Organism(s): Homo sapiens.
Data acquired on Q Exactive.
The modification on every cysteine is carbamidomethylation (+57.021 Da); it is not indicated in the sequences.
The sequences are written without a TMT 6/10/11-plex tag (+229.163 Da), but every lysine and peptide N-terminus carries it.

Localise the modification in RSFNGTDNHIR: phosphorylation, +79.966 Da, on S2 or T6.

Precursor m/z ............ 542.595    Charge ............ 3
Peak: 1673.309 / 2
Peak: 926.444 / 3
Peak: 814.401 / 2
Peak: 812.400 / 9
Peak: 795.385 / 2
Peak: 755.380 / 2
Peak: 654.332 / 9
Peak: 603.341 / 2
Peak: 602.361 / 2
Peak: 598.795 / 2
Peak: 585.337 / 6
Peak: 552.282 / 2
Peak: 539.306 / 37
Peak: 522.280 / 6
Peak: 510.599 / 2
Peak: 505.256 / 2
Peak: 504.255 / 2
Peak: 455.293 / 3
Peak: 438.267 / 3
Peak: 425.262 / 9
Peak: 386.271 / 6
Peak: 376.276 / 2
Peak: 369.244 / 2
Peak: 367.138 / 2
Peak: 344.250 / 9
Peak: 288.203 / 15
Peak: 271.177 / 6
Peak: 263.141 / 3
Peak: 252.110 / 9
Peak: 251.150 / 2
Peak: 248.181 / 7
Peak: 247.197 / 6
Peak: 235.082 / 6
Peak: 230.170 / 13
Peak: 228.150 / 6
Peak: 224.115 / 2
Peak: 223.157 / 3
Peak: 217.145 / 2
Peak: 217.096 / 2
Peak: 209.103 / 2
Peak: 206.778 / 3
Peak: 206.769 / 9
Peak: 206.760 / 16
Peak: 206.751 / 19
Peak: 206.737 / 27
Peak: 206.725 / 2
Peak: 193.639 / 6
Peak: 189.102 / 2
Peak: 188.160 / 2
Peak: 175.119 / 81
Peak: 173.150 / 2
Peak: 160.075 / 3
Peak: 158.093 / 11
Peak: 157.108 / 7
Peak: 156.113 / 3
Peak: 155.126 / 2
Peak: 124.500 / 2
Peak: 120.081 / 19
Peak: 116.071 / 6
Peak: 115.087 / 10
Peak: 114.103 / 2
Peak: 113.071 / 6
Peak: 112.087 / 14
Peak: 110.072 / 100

RS[+79.9663]FNGTDNHIR, modified at S2. S2 accounts for y6 at 755.380, y7 at 812.400 and y8 at 926.444, which T6 cannot do.

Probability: 99%
Interpreted peaks: 110.072 immonium H, 112.087 immonium R-NH3, 120.081 immonium F, 157.108 y1-H2O, 158.093 y1-NH3, 175.119 y1, 193.639 b1²⁺, 223.157 internal HI-CO, 224.115 internal NH-CO, 228.150 b2-H3PO4²⁺, 230.170 whole tag, 251.150 internal HI, 252.110 internal NH, 271.177 y2-NH3, 288.203 y2, 367.138 internal DNH, 386.271 b1, 425.262 y3, 455.293 b2-H3PO4, 522.280 y4-NH3, 539.306 y4, 602.361 b3-H3PO4, 654.332 y5, 755.380 y6, 812.400 y7, 926.444 y8